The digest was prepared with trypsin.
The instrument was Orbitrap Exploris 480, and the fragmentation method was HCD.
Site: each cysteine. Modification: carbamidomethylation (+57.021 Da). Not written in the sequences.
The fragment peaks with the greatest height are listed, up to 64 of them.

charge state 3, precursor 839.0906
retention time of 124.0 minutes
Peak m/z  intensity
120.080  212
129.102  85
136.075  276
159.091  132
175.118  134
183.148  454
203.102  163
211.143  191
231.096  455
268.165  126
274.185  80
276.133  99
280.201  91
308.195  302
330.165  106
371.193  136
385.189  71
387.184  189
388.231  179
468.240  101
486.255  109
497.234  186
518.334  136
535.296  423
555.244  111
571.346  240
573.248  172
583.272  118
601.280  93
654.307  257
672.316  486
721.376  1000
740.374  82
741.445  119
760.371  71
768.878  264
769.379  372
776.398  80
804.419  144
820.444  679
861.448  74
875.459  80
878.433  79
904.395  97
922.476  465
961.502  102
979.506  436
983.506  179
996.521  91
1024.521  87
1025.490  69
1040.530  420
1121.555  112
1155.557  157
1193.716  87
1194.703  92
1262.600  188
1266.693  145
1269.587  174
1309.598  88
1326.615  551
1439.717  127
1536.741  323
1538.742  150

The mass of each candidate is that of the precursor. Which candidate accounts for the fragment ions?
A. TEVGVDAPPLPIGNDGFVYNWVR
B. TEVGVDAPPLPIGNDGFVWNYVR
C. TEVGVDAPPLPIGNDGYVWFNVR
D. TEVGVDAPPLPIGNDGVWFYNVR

Option C, TEVGVDAPPLPIGNDGYVWFNVR.

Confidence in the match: near certain
Interpreted peaks:
  175.118 y1
  274.185 y2
  388.231 y3
  535.296 y4
  721.376 y5
  820.444 y6
  983.506 y7
  1040.530 y8
  1155.557 y9
  1269.587 y10
  1326.615 y11
  1439.717 y12
  1536.741 y13
  768.878 y13^2
  922.476 y16^2
  231.096 b2
  330.165 b3
  387.184 b4
  486.255 b5
  601.280 b6
  672.316 b7
  769.379 b8
  979.506 b10
  1309.598 y11-NH3
  760.371 y13-NH3^2
  468.240 b5-H2O
  583.272 b6-H2O
  654.307 b7-H2O
  961.502 b10-H2O
  203.102 a2
  183.148 int(PL-CO)
  211.143 int(PL)
  268.165 int(PIG)
  308.195 int(PPL)
  371.193 int(VGVD)
  497.234 int(PIGND)
  518.334 int(PPLPI)
  120.080 immonium F
  136.075 immonium Y
  159.091 immonium W
Looks chimeric with: SGAQATFIVFQTPEEGIGIPVDLK, charge 3, m/z 839.78; its peaks: y5 571.346, y7 741.445, b9 875.459, y12 1266.693